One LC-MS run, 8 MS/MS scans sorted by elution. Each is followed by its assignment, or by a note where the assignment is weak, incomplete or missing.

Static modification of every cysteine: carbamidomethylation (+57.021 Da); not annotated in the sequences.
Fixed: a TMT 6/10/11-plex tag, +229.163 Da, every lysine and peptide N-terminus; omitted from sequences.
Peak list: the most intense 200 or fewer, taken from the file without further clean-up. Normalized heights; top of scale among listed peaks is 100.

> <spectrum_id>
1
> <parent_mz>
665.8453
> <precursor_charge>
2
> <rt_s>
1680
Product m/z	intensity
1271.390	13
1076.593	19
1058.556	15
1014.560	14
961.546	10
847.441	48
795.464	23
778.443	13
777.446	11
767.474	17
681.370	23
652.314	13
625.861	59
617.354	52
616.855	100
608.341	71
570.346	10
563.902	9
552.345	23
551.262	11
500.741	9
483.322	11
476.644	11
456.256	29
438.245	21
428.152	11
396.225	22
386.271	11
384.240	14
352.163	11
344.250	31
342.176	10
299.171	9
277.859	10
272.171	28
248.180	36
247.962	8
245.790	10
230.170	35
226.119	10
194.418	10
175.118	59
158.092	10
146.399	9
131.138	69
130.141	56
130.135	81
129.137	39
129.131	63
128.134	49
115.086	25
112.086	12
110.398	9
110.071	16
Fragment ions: 175.118 y1 +R, 272.171 y2 +P, 456.256 y4 +PS, 681.370 y6 +PQ, 386.271 b1 +R, 483.322 b2 +P, 158.092 y1-NH3, 342.176 y3-NH3, 438.245 y4-H2O, 847.441 y8-H3PO4, 552.345 b3-H3PO4, 961.546 b7-H3PO4, 616.855 precursor-H3PO4^2, 112.086 imm. R-NH3, 230.170 intact tag, 128.134 reporter ion, 129.131 reporter ion, 129.137 reporter ion, 130.135 reporter ion, 130.141 reporter ion, 131.138 reporter ion, 617.354 precursor-H3PO4^2 iso1
Top candidate: RPS[Phospho]PQPSPR
Posterior probability: 0.75
Competing matches: RPSPQPS[Phospho]PR, probability 0.20
The site of the modification is ambiguous.

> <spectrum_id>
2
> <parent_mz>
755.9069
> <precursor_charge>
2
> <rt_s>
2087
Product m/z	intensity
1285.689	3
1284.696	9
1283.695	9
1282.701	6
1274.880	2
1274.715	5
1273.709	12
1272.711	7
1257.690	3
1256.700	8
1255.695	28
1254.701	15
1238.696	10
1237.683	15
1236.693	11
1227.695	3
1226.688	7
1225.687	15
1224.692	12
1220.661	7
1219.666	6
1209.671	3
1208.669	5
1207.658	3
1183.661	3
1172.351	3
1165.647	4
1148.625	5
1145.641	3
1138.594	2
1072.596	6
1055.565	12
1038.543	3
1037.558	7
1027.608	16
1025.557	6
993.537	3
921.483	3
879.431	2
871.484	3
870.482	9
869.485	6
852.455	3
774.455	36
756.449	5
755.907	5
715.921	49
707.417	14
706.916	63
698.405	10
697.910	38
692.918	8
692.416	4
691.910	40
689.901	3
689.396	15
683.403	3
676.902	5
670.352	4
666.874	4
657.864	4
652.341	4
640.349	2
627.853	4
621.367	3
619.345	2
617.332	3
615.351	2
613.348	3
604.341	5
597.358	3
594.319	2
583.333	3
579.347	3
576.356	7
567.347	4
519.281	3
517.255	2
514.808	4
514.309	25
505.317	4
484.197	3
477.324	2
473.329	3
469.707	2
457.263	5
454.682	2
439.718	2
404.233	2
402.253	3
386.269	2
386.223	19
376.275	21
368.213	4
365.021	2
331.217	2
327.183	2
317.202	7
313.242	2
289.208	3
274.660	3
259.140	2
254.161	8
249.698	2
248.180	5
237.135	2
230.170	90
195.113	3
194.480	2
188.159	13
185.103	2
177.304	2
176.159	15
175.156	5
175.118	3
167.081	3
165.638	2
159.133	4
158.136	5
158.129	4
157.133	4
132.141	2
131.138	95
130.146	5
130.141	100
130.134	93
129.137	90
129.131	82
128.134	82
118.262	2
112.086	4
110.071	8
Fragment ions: 376.275 y1 +K, 505.317 y2 +E, 576.356 y3 +A, 774.455 y5 +PT, 1027.608 y7 +PR, 514.309 y7^2, 317.202 b1 +S, 484.197 b2 +S[Phospho], 457.263 y6-NH3^2, 386.223 b2-H3PO4, 1037.558 b8-H3PO4, 519.281 b8-H3PO4^2, 289.208 a1, 706.916 precursor-H3PO4^2, 755.907 precursor^2, 652.341 internal PRPTAE, 112.086 imm. R-NH3, 230.170 intact tag, 128.134 reporter ion, 129.131 reporter ion, 129.137 reporter ion, 130.134 reporter ion, 130.141 reporter ion, 130.146 reporter ion, 131.138 reporter ion, 132.141 reporter ion iso1, 514.808 y7^2 iso1, 707.417 precursor-H3PO4^2 iso1
Top candidate: SS[Phospho]PRPTAEK
Posterior probability: 0.99

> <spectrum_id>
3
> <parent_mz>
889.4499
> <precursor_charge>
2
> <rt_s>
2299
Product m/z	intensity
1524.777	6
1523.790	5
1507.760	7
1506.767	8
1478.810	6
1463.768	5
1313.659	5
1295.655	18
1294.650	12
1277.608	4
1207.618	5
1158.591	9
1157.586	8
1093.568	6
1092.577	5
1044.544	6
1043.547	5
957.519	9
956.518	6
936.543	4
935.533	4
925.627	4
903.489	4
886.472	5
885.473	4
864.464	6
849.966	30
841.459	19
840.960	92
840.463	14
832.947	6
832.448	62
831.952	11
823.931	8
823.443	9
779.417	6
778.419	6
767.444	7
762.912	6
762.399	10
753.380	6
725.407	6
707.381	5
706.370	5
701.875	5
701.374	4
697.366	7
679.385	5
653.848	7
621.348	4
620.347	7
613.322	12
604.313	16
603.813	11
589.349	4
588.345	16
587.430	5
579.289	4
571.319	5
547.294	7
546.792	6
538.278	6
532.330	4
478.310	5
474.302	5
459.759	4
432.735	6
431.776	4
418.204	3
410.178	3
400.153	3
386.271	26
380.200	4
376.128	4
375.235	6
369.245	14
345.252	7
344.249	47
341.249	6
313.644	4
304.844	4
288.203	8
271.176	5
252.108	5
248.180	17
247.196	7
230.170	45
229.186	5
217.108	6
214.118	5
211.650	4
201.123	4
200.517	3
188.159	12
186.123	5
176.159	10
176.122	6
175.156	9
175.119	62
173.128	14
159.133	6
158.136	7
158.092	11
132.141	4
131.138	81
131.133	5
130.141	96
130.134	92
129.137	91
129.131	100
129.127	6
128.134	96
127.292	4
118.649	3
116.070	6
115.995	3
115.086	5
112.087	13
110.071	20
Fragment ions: 175.119 y1 +R, 288.203 y2 +L, 375.235 y3 +S, 474.302 y4 +V, 588.345 y5 +N, 386.271 b1 +R, 158.092 y1-NH3, 271.176 y2-NH3, 571.319 y5-NH3, 885.473 y8-H3PO4, 956.518 y9-H3PO4, 1043.547 y10-H3PO4, 1157.586 y11-H3PO4, 1294.650 y12-H3PO4, 620.347 b3-NH3, 707.381 b4-NH3, 778.419 b5-NH3, 864.464 b6-H3PO4, 432.735 b6-H3PO4^2, 1092.577 b8-H3PO4, 546.792 b8-H3PO4^2, 603.813 b9-H3PO4^2, 840.463 precursor-H3PO4^2, 410.178 internal HNSA, 110.071 imm. H, 112.087 imm. R-NH3, 230.170 intact tag, 128.134 reporter ion, 129.127 reporter ion, 129.131 reporter ion, 129.137 reporter ion, 130.134 reporter ion, 130.141 reporter ion, 131.133 reporter ion, 131.138 reporter ion, 132.141 reporter ion iso1, 176.122 y1 iso1, 547.294 b8-H3PO4^2 iso1, 589.349 y5 iso1, 604.313 b9-H3PO4^2 iso1, 621.348 b3-NH3 iso1, 779.417 b5-NH3 iso1, 1044.544 y10-H3PO4 iso1, 1158.591 y11-H3PO4 iso1, 1295.655 y12-H3PO4 iso1
Top candidate: RHNSAS[Phospho]VENVSLR
Posterior probability: 0.95

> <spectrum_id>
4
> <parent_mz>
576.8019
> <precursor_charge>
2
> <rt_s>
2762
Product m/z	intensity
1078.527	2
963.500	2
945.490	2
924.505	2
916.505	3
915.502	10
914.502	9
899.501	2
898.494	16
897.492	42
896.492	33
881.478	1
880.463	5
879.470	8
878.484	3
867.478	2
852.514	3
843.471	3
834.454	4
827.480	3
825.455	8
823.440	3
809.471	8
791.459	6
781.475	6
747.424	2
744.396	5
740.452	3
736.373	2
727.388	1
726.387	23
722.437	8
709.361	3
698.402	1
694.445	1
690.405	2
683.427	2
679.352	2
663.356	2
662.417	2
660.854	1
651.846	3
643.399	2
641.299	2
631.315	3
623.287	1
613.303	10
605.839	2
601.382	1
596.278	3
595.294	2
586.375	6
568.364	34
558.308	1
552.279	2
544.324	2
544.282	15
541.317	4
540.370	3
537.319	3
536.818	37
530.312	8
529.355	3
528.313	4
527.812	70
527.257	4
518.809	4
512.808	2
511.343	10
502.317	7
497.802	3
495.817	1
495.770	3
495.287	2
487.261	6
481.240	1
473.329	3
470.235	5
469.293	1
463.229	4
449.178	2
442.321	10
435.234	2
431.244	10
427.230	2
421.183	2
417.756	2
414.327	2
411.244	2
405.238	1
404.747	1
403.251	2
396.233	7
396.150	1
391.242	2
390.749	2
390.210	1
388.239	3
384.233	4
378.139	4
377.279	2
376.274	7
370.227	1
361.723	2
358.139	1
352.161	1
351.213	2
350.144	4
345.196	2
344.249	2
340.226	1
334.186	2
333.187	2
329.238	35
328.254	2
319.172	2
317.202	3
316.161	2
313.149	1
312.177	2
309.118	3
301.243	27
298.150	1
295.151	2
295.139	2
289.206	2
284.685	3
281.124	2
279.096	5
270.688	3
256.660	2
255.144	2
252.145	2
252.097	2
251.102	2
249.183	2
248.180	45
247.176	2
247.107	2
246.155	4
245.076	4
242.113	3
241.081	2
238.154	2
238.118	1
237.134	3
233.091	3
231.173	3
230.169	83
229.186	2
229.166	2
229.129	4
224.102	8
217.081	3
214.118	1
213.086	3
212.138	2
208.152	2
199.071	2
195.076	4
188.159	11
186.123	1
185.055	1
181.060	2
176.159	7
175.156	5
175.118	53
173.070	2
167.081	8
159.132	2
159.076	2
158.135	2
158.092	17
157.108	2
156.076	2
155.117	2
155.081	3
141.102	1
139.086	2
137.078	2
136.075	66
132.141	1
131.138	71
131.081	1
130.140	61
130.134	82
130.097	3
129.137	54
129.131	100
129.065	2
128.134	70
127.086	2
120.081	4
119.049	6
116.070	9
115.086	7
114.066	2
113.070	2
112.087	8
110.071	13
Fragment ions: 175.118 y1 +R, 246.155 y2 +A, 333.187 y3 +S, 390.210 y4 +G, 487.261 y5 +P, 544.282 y6 +G, 329.238 b1 +V, 442.321 b2 +L, 157.108 y1-H2O, 158.092 y1-NH3, 229.129 y2-NH3, 316.161 y3-NH3, 470.235 y5-NH3, 527.257 y6-NH3, 613.303 y7-H3PO4, 726.387 y8-H3PO4, 511.343 b3-H3PO4, 568.364 b4-H3PO4, 722.437 b6-H3PO4, 809.471 b7-H3PO4, 301.243 a1, 414.327 a2, 527.812 precursor-H3PO4^2, 224.102 internal PGS-H2O, 242.113 internal PGS, 313.149 internal PGSA, 112.087 imm. R-NH3, 230.169 intact tag, 128.134 reporter ion, 129.131 reporter ion, 129.137 reporter ion, 130.134 reporter ion, 130.140 reporter ion, 131.138 reporter ion, 132.141 reporter ion iso1, 231.173 intact tag iso1, 528.313 precursor-H3PO4^2 iso1, 727.388 y8-H3PO4 iso1
Top candidate: VLS[Phospho]GPGSAR
Posterior probability: 0.99

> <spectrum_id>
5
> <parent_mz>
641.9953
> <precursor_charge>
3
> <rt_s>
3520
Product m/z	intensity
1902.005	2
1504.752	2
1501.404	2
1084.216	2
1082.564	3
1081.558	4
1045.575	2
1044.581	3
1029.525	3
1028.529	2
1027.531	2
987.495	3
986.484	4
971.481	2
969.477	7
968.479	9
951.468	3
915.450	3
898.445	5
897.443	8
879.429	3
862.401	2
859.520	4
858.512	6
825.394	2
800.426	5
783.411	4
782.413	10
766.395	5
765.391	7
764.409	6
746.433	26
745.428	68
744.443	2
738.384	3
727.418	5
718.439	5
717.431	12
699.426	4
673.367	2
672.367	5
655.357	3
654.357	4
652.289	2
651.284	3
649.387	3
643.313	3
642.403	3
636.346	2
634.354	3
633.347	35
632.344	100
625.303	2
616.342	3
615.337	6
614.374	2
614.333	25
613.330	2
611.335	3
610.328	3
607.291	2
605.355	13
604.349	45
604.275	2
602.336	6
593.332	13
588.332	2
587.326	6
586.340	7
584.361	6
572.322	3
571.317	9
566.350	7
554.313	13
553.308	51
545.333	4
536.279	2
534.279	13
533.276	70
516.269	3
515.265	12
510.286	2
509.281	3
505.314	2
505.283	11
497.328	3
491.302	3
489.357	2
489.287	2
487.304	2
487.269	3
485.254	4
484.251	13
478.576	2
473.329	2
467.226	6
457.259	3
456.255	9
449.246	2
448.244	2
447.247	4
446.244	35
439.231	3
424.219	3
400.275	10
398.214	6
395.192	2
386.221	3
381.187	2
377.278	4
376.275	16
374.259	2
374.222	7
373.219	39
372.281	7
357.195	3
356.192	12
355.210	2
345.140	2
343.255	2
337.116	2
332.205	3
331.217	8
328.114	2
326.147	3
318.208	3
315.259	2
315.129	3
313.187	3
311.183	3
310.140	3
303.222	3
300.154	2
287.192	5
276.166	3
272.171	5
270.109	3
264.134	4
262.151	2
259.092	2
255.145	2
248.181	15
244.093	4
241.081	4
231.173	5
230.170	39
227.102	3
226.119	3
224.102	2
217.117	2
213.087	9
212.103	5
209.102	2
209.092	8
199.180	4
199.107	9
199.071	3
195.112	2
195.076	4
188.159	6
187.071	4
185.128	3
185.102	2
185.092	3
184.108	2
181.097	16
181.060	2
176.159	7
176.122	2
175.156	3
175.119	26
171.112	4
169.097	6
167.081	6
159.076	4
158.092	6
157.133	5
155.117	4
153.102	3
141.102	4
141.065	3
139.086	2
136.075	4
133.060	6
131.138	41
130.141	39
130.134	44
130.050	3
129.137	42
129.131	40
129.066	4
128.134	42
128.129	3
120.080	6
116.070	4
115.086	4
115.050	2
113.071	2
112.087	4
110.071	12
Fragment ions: 175.119 y1 +R, 276.166 y2 +T, 373.219 y3 +P, 651.284 y5 +PT[Phospho], 326.147 y5^2, 331.217 b1 +T, 446.244 b2 +D, 533.276 b3 +S, 632.344 b4 +V, 745.428 b5 +I, 858.512 b6 +I, 1044.581 b8 +AD, 158.092 y1-NH3, 355.210 y3-H2O, 356.192 y3-NH3, 456.255 y4-H3PO4, 553.308 y5-H3PO4, 654.357 y6-H3PO4, 782.413 y7-H3PO4, 897.443 y8-H3PO4, 968.479 y9-H3PO4, 1081.558 y10-H3PO4, 515.265 b3-H2O, 614.333 b4-H2O, 727.418 b5-H2O, 303.222 a1, 505.283 a3, 604.349 a4, 717.431 a5, 157.133 internal IA-CO, 159.076 internal AD-CO, 171.112 internal TP-CO, 181.097 internal TP-H2O, 185.128 internal IA, 187.071 internal AD, 199.107 internal TP, 244.093 internal DQ, 300.154 internal IAD, 315.129 internal ADQ, 345.140 internal DQT, 112.087 imm. R-NH3, 230.170 intact tag, 128.129 reporter ion, 128.134 reporter ion, 129.131 reporter ion, 129.137 reporter ion, 130.134 reporter ion, 130.141 reporter ion, 131.138 reporter ion, 176.122 y1 iso1, 231.173 intact tag iso1, 357.195 y3-NH3 iso1, 374.222 y3 iso1, 447.247 b2 iso1, 457.259 y4-H3PO4 iso1, 516.269 b3-H2O iso1, 534.279 b3 iso1, 554.313 y5-H3PO4 iso1, 605.355 a4 iso1, 615.337 b4-H2O iso1, 616.342 b4-H2O iso2, 633.347 b4 iso1, 634.354 b4 iso2, 652.289 y5 iso1, 718.439 a5 iso1, 746.433 b5 iso1, 783.411 y7-H3PO4 iso1, 859.520 b6 iso1, 898.445 y8-H3PO4 iso1, 969.477 y9-H3PO4 iso1, 1045.575 b8 iso1, 1082.564 y10-H3PO4 iso1
Top candidate: TDSVIIADQTPT[Phospho]PTR
Posterior probability: 0.98

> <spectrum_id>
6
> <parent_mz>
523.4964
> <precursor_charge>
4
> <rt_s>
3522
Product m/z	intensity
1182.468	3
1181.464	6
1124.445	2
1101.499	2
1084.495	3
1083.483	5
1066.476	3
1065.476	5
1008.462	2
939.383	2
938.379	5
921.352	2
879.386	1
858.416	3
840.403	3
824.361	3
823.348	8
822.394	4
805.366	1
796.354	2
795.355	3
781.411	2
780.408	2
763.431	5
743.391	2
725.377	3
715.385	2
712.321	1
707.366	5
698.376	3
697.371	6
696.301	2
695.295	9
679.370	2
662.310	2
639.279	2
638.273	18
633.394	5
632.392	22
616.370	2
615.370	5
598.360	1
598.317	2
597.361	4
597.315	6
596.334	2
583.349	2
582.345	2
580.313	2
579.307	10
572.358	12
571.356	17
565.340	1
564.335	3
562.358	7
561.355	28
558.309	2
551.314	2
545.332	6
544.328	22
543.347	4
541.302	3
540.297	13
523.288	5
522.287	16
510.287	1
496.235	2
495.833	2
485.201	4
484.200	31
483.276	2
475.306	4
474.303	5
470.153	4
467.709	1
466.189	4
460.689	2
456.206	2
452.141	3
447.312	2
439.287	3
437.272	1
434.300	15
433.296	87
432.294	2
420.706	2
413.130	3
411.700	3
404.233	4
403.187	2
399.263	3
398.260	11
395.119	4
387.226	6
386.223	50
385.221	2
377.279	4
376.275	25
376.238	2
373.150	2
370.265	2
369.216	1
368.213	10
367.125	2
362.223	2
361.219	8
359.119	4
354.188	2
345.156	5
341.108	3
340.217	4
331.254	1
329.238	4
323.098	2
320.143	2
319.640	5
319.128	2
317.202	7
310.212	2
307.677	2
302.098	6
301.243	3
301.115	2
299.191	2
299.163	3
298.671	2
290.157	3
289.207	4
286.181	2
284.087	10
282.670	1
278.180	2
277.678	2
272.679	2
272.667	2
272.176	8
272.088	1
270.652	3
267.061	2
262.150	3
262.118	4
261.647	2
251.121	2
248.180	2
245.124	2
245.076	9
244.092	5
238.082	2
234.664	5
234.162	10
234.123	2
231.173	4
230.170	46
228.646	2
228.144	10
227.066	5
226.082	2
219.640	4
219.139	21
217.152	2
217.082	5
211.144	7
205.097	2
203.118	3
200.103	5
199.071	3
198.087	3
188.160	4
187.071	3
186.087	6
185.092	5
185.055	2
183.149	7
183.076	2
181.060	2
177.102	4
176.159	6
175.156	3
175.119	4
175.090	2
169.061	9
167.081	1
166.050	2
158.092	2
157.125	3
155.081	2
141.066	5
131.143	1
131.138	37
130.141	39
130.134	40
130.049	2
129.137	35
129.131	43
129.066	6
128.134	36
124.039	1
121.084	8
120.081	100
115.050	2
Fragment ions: 376.275 y1 +K, 433.296 y2 +G, 217.152 y2^2, 561.355 y3 +Q, 632.392 y4 +A, 763.431 y5 +M, 317.202 b1 +S, 484.200 b2 +S[Phospho], 638.273 b4 +PG, 695.295 b5 +G, 823.348 b6 +Q, 938.379 b7 +D, 1124.445 b9 +EG, 1181.464 b10 +G, 543.347 y3-H2O, 544.328 y3-NH3, 272.667 y3-NH3^2, 615.370 y4-NH3, 386.223 b2-H3PO4, 466.189 b2-H2O, 483.276 b3-H3PO4, 540.297 b4-H3PO4, 597.315 b5-H3PO4, 725.377 b6-H3PO4, 840.403 b7-H3PO4, 921.352 b7-NH3, 1083.483 b10-H3PO4, 289.207 a1, 456.206 a2, 795.355 a6, 115.050 internal GG, 155.081 internal PG, 158.092 internal GQ-CO, 169.061 internal EG-H2O, 177.102 internal GF-CO, 186.087 internal GQ, 187.071 internal EG, 200.103 internal AQ, 205.097 internal GF, 217.082 internal DE-CO, 227.066 internal DE-H2O, 244.092 internal QD, 245.076 internal DE, 262.118 internal GGF, 284.087 internal DEG-H2O, 301.115 internal GQD, 302.098 internal DEG, 359.119 internal DEGG, 120.081 imm. F, 230.170 intact tag, 128.134 reporter ion, 129.131 reporter ion, 129.137 reporter ion, 130.134 reporter ion, 130.141 reporter ion, 131.138 reporter ion, 131.143 reporter ion, 121.084 imm. F iso1, 231.173 intact tag iso1, 377.279 y1 iso1, 387.226 b2-H3PO4 iso1, 434.300 y2 iso1, 485.201 b2 iso1, 541.302 b4-H3PO4 iso1, 545.332 y3-NH3 iso1, 562.358 y3 iso1, 598.317 b5-H3PO4 iso1, 616.370 y4-NH3 iso1, 633.394 y4 iso1, 639.279 b4 iso1, 696.301 b5 iso1, 796.354 a6 iso1, 939.383 b7 iso1, 1084.495 b10-H3PO4 iso1, 1182.468 b10 iso1
Top candidate: SS[Phospho]PGGQDEGGFMAQGK
Posterior probability: 0.98

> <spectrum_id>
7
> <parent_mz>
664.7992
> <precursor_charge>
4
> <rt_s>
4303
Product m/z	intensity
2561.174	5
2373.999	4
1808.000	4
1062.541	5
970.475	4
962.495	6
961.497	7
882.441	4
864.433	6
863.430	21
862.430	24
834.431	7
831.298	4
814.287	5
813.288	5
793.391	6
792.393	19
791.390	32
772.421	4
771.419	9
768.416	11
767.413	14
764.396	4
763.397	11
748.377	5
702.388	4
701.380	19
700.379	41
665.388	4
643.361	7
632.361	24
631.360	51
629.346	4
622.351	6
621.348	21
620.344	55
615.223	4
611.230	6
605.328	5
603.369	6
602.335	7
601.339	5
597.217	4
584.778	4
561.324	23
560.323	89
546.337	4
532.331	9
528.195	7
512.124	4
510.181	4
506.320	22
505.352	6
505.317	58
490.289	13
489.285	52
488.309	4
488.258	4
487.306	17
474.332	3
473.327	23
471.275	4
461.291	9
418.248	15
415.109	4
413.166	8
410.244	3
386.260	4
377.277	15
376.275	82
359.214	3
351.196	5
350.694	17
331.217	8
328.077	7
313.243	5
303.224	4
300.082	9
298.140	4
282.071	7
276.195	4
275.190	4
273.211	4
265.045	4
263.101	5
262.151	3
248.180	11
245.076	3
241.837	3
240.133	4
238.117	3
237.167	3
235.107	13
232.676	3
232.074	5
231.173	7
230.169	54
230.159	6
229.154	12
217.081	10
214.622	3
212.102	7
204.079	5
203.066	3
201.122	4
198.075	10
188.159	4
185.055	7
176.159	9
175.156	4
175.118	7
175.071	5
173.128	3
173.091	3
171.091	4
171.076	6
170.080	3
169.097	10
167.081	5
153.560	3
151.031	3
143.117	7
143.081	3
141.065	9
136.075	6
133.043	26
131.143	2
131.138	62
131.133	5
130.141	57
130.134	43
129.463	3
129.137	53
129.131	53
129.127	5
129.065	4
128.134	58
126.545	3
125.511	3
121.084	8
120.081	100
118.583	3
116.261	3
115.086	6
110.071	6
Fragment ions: 376.275 y1 +K, 505.317 y2 +E, 620.344 y3 +D, 767.413 y4 +F, 882.441 y5 +D, 331.217 b1 +T, 418.248 b2 +S, 489.285 b3 +A, 560.323 b4 +A, 631.360 b5 +A, 791.390 b6 +C, 862.430 b7 +A, 961.497 b8 +V, 1062.541 b9 +T, 487.306 y2-H2O, 602.335 y3-H2O, 471.275 b3-H2O, 303.224 a1, 461.291 a3, 532.331 a4, 603.369 a5, 763.397 a6, 834.431 a7, 115.086 internal AA-CO, 143.081 internal AA, 173.128 internal VT-CO, 175.071 internal DS-CO, 185.055 internal DS-H2O, 201.122 internal VT, 203.066 internal DS, 204.079 internal AC-CO, 217.081 internal TD, 232.074 internal AC, 235.107 internal DF-CO, 245.076 internal DE, 263.101 internal DF, 120.081 imm. F, 133.043 imm. C(cam), 230.169 intact tag, 128.134 reporter ion, 129.127 reporter ion, 129.131 reporter ion, 129.137 reporter ion, 130.134 reporter ion, 130.141 reporter ion, 131.133 reporter ion, 131.138 reporter ion, 131.143 reporter ion, 121.084 imm. F iso1, 231.173 intact tag iso1, 377.277 y1 iso1, 488.309 y2-H2O iso1, 490.289 b3 iso1, 506.320 y2 iso1, 561.324 b4 iso1, 621.348 y3 iso1, 622.351 y3 iso2, 632.361 b5 iso1, 764.396 a6 iso1, 768.416 y4 iso1, 792.393 b6 iso1, 793.391 b6 iso2, 863.430 b7 iso1, 864.433 b7 iso2, 962.495 b8 iso1
Top candidate: TSAAACAVTDLS[Phospho]DDSDFDEK
Posterior probability: 0.65
Competing matches: TSAAACAVTDLSDDS[Phospho]DFDEK, probability 0.30
The site of the modification is ambiguous.

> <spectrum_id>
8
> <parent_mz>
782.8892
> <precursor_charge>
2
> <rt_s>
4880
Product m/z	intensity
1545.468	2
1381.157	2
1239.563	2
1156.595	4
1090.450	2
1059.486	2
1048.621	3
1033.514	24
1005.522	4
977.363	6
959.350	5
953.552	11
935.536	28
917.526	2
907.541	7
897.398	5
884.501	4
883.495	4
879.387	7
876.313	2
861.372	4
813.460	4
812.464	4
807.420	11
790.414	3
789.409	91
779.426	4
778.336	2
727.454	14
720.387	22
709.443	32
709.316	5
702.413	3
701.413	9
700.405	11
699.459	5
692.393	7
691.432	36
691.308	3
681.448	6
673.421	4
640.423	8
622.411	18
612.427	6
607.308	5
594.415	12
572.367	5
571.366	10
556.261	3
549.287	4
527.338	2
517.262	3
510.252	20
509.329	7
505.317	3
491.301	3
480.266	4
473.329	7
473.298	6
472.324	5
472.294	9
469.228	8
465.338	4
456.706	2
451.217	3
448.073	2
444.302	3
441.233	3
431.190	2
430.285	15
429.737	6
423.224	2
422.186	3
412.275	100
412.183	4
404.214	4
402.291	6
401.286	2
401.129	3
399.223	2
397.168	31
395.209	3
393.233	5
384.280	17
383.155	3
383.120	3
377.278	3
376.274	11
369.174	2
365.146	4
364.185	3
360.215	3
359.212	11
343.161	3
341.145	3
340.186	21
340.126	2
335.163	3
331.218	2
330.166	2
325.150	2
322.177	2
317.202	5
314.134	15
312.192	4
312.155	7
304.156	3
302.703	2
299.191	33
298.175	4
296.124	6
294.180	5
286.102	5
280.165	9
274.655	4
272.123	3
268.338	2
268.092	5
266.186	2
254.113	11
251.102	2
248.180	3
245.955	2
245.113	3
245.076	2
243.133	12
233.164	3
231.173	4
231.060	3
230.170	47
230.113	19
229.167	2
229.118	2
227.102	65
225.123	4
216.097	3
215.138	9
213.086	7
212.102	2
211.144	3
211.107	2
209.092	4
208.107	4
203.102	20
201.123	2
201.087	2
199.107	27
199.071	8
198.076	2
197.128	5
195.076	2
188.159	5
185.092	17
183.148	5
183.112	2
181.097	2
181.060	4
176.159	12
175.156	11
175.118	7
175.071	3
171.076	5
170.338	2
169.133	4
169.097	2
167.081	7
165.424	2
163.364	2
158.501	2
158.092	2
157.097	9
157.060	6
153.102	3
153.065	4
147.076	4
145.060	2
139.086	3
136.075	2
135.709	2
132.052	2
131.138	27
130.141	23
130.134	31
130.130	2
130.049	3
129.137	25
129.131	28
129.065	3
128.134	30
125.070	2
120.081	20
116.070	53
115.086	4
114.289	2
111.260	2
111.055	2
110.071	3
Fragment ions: 116.070 y1 +P, 203.102 y2 +S, 397.168 b1 +S[Phospho], 510.252 b2 +L, 607.308 b3 +P, 720.387 b4 +L, 807.420 b5 +S, 1033.514 b7 +PE, 185.092 y2-H2O, 272.123 y3-H2O, 412.275 b2-H3PO4, 509.329 b3-H3PO4, 622.411 b4-H3PO4, 709.443 b5-H3PO4, 789.409 b5-H2O, 935.536 b7-H3PO4, 1048.621 b8-H3PO4, 369.174 a1, 692.393 a4, 779.426 a5, 1005.522 a7, 280.165 internal PLS-H2O, 296.124 internal SPE-H2O, 298.175 internal PLS, 312.155 internal LES-H2O, 314.134 internal SPE, 322.177 internal PEL-H2O, 330.166 internal LES, 340.186 internal PEL, 469.228 internal PELE, 556.261 internal PELES, 230.170 intact tag, 128.134 reporter ion, 129.131 reporter ion, 129.137 reporter ion, 130.130 reporter ion, 130.134 reporter ion, 130.141 reporter ion, 131.138 reporter ion, 231.173 intact tag iso1, 790.414 b5-H2O iso1
Top candidate: S[Phospho]LPLSPELESSP
Posterior probability: 0.99

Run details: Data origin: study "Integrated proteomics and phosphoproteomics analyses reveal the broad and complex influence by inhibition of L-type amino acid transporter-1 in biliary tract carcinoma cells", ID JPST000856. This one is from Homo sapiens. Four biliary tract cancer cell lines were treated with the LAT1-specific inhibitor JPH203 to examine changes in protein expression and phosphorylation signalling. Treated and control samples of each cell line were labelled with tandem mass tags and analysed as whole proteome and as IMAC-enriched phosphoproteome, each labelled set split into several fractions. The digestion used trypsin. Measurements were performed with Q Exactive as the instrument.